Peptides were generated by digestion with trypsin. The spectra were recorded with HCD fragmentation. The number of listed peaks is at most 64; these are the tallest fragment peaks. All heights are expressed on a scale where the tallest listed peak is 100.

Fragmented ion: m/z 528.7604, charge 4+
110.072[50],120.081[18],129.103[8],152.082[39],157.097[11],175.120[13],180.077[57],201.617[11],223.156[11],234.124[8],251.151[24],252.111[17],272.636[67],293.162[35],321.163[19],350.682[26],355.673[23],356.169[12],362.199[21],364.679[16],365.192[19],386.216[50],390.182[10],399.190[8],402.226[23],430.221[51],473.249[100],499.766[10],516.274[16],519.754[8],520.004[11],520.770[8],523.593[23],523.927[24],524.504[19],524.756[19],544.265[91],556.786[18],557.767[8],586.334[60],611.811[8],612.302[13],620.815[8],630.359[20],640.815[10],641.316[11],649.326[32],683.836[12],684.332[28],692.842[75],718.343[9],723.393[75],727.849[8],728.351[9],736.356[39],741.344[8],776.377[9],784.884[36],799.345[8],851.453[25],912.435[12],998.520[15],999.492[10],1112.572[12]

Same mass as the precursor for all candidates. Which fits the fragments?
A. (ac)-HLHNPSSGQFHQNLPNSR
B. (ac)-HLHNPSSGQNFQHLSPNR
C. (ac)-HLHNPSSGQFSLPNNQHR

Chosen: B ((ac)-HLHNPSSGQNFQHLSPNR).

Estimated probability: 99%
Annotation: y4 (473.249), b4 (544.265), y12 2+ (692.842), y6 (723.393), b4 2+ (272.636), y5 (586.334), b1 (180.077), b3 (430.221), y3 (386.216), imm H (110.072), y13 2+ (736.356), a1 (152.082), y14 2+ (784.884), b2 (293.162), y11 2+ (649.326), y12-NH3 2+ (684.332), y7 (851.453), int(LH) (251.151), y14 3+ iso1 (523.927), b6-H2O 2+ (355.673), y14 3+ (523.593), a3 (402.226), y6 2+ (362.199), precursor-NH3 4+ iso1 (524.756), precursor-NH3 4+ (524.504), b5 2+ (321.163), int(LHN) (365.192), imm F (120.081), y9 2+ (556.786), int(HN) (252.111), b6 2+ (364.679), y8 (998.520), y10-NH3 2+ (612.302), y1 (175.120), y9 (1112.572), y12-H2O 2+ (683.836), b16 2+ (912.435), b6-NH3 2+ (356.169), int(LH-CO) (223.156), b5 (641.316), y11-NH3 2+ (640.815), y8 2+ (499.766), b6 (728.351), y14-NH3 2+ (776.377), y10 2+ (620.815), y13-NH3 2+ (727.849), b7-H2O 2+ (399.190), y10-H2O 2+ (611.811)